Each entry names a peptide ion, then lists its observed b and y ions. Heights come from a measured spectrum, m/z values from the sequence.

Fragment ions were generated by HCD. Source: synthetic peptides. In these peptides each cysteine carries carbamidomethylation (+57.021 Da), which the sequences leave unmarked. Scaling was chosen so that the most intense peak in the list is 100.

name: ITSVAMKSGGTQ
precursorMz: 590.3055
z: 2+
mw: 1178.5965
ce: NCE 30
mass: [779.372,965.472,147.076,215.139,708.334,577.294,1066.520,878.440,449.199,302.171,517.271,248.124,472.277,533.763,1033.535,390.189,401.239,305.146,362.167,439.724,932.487]
I: [100,81,56,56,45,29,21,19,8,7,5,4,4,4,4,3,3,2,2,2,2]
label: ["y8","y10","y1","b2","y7","y6","y11","y9","y5","b3","b11++","y2","b5","y11++","b11","y8++","b4","y3","y4","y9++","b10"]

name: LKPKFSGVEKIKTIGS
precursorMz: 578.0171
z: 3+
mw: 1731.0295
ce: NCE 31
mass: [745.932,242.186,614.377,633.359,697.406,618.382,505.298,875.520,986.567,1265.710,373.742,377.203,557.835,1118.642,429.266,559.824,857.524,1031.609]
I: [100,16,8,8,7,6,5,3,3,3,2,2,2,2,1,1,1,1]
label: ["y14++","b2","b11++","y12++","y13++","y6","y5","y8","b9","y12","y7++","y4","b10++","y11","b8++","y11++","b8","y10"]

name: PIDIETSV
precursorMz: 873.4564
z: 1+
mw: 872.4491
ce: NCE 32
mass: [326.171,439.255,568.298,211.144,669.345,306.166,205.118,756.377]
I: [100,20,18,12,6,3,2,2]
label: ["b3","b4","b5","b2","b6","y3","y2","b7"]

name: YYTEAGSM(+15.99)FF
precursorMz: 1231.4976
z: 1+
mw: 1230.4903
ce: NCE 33
mass: [327.134,428.182,313.155,460.190,557.224,675.281,628.261,772.315,547.222,919.350,685.283,604.244,905.371,804.323,166.086]
I: [100,89,64,63,49,30,28,22,19,13,12,10,10,7,4]
label: ["b2","b3","y2","y3","b4","y6","b5","b7","y4","b8","b6","y5","y8","y7","y1"]

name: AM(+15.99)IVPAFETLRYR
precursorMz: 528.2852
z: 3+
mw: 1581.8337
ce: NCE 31
mass: [576.812,682.888,626.346,219.080,332.164,528.285,175.119,431.232,1152.616,354.711,756.406]
I: [100,70,40,23,13,5,2,2,2,1,1]
label: ["y9++","y11++","y10++","b2","b3","b5","y1","b4","y9","y5++","y12++"]

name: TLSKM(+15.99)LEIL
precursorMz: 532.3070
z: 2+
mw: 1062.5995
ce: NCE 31
mass: [819.428,215.139,132.102,690.385,849.475,245.186,577.301,932.512,410.218,430.266]
I: [100,49,45,36,36,35,21,19,14,6]
label: ["b7","b2","y1","b6","y7","y2","b5","b8","b7++","b4"]

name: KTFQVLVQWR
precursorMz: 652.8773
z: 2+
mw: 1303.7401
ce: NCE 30
mass: [1075.605,701.409,1176.652,800.478,928.536,588.325,489.257,175.119,230.150,604.345,361.198,717.429,816.498,377.218,944.556,505.277,1130.636]
I: [100,94,85,67,56,46,26,20,16,14,13,8,8,6,4,2,2]
label: ["y8","y5","y9","y6","y7","y4","y3","y1","b2","b5","y2","b6","b7","b3","b8","b4","b9"]

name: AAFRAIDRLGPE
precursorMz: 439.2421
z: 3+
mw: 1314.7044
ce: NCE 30
mass: [587.322,622.841,536.307,143.081,686.347,245.113,451.254,571.320,517.288,870.468,513.788,630.372,302.135,446.251,507.796,799.431]
I: [100,67,39,11,10,7,7,6,5,5,4,4,3,2,2,2]
label: ["y10++","y11++","b10++","b2","y6","y2","b8++","y5","b5","y8","y9++","b6","y3","b4","b9++","y7"]

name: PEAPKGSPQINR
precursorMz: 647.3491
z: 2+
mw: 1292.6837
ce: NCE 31
mass: [996.559,534.301,498.783,771.411,298.140,227.103,627.357,899.506,1067.596,450.257,598.823,175.119,714.389,667.341,1196.638,289.162,523.287,580.309,1119.579,402.246]
I: [100,72,62,54,51,45,25,17,16,15,11,7,7,5,3,2,2,2,2,1]
label: ["y9","y10++","y9++","y7","b3","b2","y5","y8","y10","y8++","y11++","y1","y6","b7","y11","y2","b5","b6","b11","y3"]

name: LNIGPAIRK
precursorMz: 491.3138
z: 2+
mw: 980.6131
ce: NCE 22
mass: [228.134,641.409,584.388,377.750,754.493,434.772,341.218,398.240,303.214,321.208,868.536,147.113,292.698,835.515,416.298,418.261,487.335]
I: [100,97,48,47,40,32,20,14,4,4,4,3,3,3,2,2,1]
label: ["b2","y6","y5","y7++","y7","y8++","b3","b4","y2","y6++","y8","y1","y5++","b8","y3","b8++","y4"]

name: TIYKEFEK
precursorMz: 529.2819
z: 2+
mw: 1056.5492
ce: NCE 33
mass: [552.266,843.425,147.113,680.361,956.509,215.139,276.155,423.224,422.216,478.758,506.297,635.340,378.202,782.408,911.451]
I: [100,100,51,39,36,32,30,16,14,11,9,6,5,4,3]
label: ["y4","y6","y1","y5","y7","b2","y2","y3","y6++","y7++","b4","b5","b3","b6","b7"]

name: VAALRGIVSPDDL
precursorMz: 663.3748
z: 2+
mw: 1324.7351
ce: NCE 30
mass: [867.541,780.509,459.209,546.241,681.441,1079.621,247.129,1194.648,171.113,132.102,1155.637,242.150,971.516,362.156,597.828,1084.600,1226.674,341.224,568.357,645.309]
I: [100,92,81,48,23,19,18,17,15,9,8,6,5,4,4,4,4,2,2,2]
label: ["b9","b8","y4","y5","b7","b11","y2","b12","b2","y1","y11","b3","y9","y3","b12++","y10","y12","b7++","b6","y6"]

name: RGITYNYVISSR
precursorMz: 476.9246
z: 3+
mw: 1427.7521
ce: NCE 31
mass: [462.267,705.368,561.336,349.183,868.431,428.262,591.325,724.399,175.119,967.500,327.214,262.151,838.442,434.719,353.188,231.637]
I: [100,68,41,32,31,24,20,13,9,6,5,4,4,3,2,1]
label: ["y4","b6","y5","y3","b7","b4","b5","y6","y1","b8","b3","y2","y7","b7++","b6++","y4++"]

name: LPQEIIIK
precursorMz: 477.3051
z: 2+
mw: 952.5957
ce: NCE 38
mass: [468.245,147.113,581.329,260.197,420.763,743.466,615.408,373.281,840.519,211.144,486.365,694.413,339.203]
I: [100,59,42,36,33,28,19,17,12,9,9,6,2]
label: ["b4","y1","b5","y2","y7++","y6","y5","y3","y7","b2","y4","b6","b3"]